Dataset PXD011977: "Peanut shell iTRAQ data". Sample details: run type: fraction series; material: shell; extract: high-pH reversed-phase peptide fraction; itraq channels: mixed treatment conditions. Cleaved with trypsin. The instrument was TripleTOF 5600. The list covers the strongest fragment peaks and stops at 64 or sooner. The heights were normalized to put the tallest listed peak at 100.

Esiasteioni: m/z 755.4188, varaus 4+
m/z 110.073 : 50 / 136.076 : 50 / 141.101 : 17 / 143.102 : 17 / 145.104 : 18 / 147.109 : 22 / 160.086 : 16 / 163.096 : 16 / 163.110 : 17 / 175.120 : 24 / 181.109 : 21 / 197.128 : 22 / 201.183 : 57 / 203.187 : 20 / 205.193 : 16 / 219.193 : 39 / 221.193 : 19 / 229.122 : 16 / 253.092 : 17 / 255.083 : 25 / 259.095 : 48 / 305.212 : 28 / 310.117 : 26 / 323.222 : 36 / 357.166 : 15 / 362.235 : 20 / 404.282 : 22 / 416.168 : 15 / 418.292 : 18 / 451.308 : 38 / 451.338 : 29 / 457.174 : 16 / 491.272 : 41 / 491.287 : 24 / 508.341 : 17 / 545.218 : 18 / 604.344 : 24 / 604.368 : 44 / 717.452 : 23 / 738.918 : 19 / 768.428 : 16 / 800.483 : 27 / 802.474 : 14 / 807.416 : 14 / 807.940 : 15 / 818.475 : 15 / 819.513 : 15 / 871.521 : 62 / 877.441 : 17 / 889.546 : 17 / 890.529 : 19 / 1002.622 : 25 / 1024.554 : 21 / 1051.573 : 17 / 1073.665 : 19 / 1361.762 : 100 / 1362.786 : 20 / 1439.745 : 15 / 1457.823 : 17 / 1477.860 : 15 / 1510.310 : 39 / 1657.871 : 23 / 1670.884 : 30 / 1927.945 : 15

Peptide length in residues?
22 residues in total.

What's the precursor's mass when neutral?
3017.646 Da, where the mass equals 4 times (m/z − 1.00728).

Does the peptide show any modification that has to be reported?
Yes, the peptide has an iTRAQ 8-plex tag on the N-terminus and an iTRAQ 8-plex tag on K21.

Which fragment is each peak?
ion	m/z
y9	1361.762
b6-H2O	871.521
imm. H	110.073
b3	604.368
b2	491.272
y12	1670.884
cleaved tag	305.212
b5-H2O	800.483
int(GHD)	310.117
b7	1002.622
y1	175.120
b13	1657.871
b4	717.452
b1	362.235
y10++	738.918
b8	1073.665
b6	889.546
y11++	807.416

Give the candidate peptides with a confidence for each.
(+304.21)-GEILTALAQFGHDPTLEEANK(+304.21)R
Estimated confidence: 99%

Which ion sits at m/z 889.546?
What appears at m/z 889.546 is b6, namely the first 6 residues (GEILTA), charge 1+.